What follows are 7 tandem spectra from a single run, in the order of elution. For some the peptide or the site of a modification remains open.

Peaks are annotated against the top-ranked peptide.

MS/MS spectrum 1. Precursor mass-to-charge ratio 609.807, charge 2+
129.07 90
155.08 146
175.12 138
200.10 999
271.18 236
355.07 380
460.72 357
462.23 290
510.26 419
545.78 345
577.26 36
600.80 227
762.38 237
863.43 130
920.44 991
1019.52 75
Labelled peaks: 129.07 b2, 175.12 y1, 200.10 b3, 460.72 y9^2, 462.23 y4, 510.26 y10^2, 545.78 y11^2, 577.26 y5, 600.80 parent-H2O^2, 762.38 y7, 863.43 y8, 920.44 y9, 1019.52 y10
Top candidate: GAAVGTGKDTGER
Conf.: 0.99
Next best: none found
Molecular formula: C48H83N17O20
Calculated monoisotopic mass: 1217.6000 Da
Neutral mass: 1217.599 Da

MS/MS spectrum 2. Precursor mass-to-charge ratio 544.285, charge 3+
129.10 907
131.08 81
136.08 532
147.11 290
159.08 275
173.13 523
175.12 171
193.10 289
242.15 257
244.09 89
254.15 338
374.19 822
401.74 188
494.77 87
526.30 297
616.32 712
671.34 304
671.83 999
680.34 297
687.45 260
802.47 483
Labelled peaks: 129.10 y1-H2O, 131.08 a2, 147.11 y1, 159.08 b2, 242.15 int. IQ, 244.09 int. NE, 254.15 b3-H2O, 401.74 y7^2, 494.77 y9^2, 616.32 y11^2, 671.34 y12-H2O^2, 671.83 y12-NH3^2, 680.34 y12^2, 687.45 y6, 802.47 y7
Top candidate: ASIQNEADN[+0.9840]GLKNKK
Conf.: 0.98
Next best: none found
Molecular formula: C67H115N21O26
Calculated monoisotopic mass: 1629.8322 Da
Neutral mass: 1629.833 Da

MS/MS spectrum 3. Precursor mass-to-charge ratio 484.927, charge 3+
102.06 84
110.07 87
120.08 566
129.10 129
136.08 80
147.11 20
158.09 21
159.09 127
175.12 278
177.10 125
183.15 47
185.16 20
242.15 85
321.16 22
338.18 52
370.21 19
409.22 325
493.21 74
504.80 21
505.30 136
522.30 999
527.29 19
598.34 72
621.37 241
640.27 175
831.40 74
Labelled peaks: 102.06 imm. E, 120.08 imm. F, 136.08 imm. Y, 158.09 y1-NH3, 175.12 y1, 242.15 b2, 321.16 y2-NH3, 338.18 y2, 370.21 b3, 409.22 y3, 522.30 y4, 621.37 y5, 831.40 b7
Top candidate: LQQFENAVLAYR at M+1
Conf.: 0.99
Next best: none found
Molecular formula: C66H102N18O19
Calculated monoisotopic mass: 1450.7569 Da
Neutral mass: 1451.759 Da (M+1 peak)

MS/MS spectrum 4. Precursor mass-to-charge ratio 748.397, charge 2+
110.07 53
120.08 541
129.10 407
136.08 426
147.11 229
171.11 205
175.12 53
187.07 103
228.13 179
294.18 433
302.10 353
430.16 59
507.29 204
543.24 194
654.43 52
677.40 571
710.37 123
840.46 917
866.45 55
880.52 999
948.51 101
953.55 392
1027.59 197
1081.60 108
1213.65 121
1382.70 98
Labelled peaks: 120.08 imm. F, 129.10 y1-H2O, 136.08 imm. Y, 147.11 y1, 171.11 int. GI, 187.07 int. GE, 228.13 int. IN, 294.18 y2, 302.10 int. N[+0.9840]GE, 430.16 int. N[+0.9840]GEQ, 507.29 y4, 543.24 b5, 677.40 y6, 840.46 y7, 953.55 y8, 1081.60 y9, 1382.70 y12
Top candidate: LN[+0.9840]GEQLYGINVFK
Conf.: 0.85
Next best: none of these (prob. 0.15)
Molecular formula: C69H106N16O21
Calculated monoisotopic mass: 1494.7718 Da
Neutral mass: 1494.779 Da

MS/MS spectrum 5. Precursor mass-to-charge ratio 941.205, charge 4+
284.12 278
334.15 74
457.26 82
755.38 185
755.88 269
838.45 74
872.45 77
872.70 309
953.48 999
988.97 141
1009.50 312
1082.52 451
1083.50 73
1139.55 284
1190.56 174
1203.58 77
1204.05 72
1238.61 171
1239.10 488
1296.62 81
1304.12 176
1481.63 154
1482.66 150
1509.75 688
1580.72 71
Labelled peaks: 284.12 int. PDA, 334.15 b2, 755.38 y14^2, 755.88 y14^2 iso1, 953.48 y18^2, 1082.52 y20-NH3^2, 1481.63 b12, 1509.75 y14, 1580.72 b13
Top candidate: FWEEDPKTYGDIVFQPDALPEEVASTPLSHSQK at M+1
Conf.: 0.60
Next best: none of these (prob. 0.40)
Neutral mass: 3760.791 Da (M+1 peak)

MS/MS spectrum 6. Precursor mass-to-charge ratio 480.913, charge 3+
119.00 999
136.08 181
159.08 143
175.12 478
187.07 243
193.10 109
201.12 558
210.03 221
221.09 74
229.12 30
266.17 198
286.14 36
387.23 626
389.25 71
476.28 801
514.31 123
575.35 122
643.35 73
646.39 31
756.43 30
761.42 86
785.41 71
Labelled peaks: 136.08 imm. Y, 159.08 int. DA-CO, 175.12 y1, 187.07 int. DA, 193.10 int. GY-CO, 201.12 a2, 221.09 int. GY, 229.12 b2, 286.14 b3, 389.25 y3, 476.28 y4, 575.35 y5, 646.39 y6, 761.42 y7
Top candidate: DLGYVMDAVSTIR at M+1
Conf.: 0.99
Next best: none found
Molecular formula: C62H102N16O21S
Calculated monoisotopic mass: 1438.7126 Da
Neutral mass: 1439.717 Da (M+1 peak)

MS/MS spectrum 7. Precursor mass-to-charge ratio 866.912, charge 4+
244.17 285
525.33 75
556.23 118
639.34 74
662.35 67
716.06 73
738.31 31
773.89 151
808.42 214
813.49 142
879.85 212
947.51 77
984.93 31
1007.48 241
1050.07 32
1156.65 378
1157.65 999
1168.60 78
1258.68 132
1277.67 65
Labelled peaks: 244.17 y2, 525.33 y5, 738.31 b6, 879.85 b15^2, 984.93 b17^2, 1168.60 y10
Top candidate: DAWEHVKPGC[+57.0215]SESDC[+57.0215]PLVNIDMIHFPALPK at M+2
Conf.: 0.55
Next best: none of these (prob. 0.45)
Neutral mass: 3463.619 Da (M+2 peak)

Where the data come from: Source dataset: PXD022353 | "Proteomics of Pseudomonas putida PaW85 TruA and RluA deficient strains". The sample was prepared from Pseudomonas putida KT2440. Recorded for this sample: strain: PaW85 (KT2440 isogenic); material: whole cells; genotype: rluA deletion; medium: M9 glucose + casamino acids; time: mid-log phase. Digestion of the proteins employed trypsin. Mass spectrometer used: LTQ Orbitrap XL.